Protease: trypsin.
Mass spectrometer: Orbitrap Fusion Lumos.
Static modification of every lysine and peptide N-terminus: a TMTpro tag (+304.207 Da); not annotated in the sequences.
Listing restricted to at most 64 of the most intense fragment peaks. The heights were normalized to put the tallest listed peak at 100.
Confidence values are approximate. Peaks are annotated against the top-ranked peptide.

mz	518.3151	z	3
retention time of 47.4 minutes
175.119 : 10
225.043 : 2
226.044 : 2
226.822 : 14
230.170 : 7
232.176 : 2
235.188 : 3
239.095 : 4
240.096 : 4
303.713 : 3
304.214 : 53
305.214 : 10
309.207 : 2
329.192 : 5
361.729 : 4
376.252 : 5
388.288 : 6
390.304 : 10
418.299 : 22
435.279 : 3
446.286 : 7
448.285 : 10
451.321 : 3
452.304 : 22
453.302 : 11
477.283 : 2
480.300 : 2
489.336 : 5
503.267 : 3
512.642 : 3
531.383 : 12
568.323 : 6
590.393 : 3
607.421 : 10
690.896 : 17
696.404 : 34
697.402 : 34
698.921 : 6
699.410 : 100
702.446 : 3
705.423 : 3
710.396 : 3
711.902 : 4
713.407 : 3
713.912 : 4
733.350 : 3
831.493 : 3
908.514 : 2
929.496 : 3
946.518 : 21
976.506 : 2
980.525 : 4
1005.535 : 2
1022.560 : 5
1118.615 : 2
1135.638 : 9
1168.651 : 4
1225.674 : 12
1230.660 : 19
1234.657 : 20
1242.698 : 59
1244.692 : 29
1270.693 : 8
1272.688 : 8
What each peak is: 175.12 = y1, 607.42 = y2, 304.21 = y2++, 361.73 = y3++, 908.51 = y5, 1022.56 = y6, 1135.64 = y7, 568.32 = y7++, 418.30 = b1, 531.38 = b2, 702.45 = b4, 831.49 = b5, 946.52 = b6, 590.39 = y2-NH3, 705.42 = y3-NH3, 1005.54 = y6-NH3, 503.27 = y6-NH3++, 1118.62 = y7-NH3, 929.50 = b6-NH3, 390.30 = a1, 512.64 = precursor-NH3+++, 305.21 = intact tag
Putative peptide: ILNGEDKR 0.99
Monoisotopic mass: 1551.9230 Da
Mass error: +0.3 ppm
Explained intensity: 29%
Cleavages seen: 7 of 7
Neutral mass: 1551.923 Da
Residues the ladder does not order: none